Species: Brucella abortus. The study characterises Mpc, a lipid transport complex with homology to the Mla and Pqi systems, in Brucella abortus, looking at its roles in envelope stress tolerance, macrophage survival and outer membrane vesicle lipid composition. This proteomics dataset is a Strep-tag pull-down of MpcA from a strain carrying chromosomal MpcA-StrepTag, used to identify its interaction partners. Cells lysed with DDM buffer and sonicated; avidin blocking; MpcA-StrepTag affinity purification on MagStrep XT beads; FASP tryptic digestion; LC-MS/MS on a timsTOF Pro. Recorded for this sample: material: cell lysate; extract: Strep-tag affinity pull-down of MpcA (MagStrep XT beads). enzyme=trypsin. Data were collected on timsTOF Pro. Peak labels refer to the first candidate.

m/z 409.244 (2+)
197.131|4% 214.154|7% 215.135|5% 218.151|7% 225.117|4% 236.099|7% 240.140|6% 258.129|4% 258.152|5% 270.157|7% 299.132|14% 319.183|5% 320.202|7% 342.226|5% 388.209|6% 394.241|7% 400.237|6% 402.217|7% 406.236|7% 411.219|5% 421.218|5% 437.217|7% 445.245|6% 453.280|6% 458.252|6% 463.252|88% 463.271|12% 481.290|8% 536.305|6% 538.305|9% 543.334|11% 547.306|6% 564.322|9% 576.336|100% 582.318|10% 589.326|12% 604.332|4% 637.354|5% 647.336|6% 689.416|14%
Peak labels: y2+ (218.151); y4+ (406.236); y5+ (463.252); y6+ (576.336); y7+ (689.416); y5-H2O+ (445.245); b4-H2O+ (394.241); b6-H2O+ (582.318); a2+ (214.154); parent-H2O++ (400.237)
Top candidate: QLLGSTAK
Match confidence: near certain
Mods: none
Chemical formula: C35H64N10O12
Intensity explained: 55%
Taxon: Brucella abortus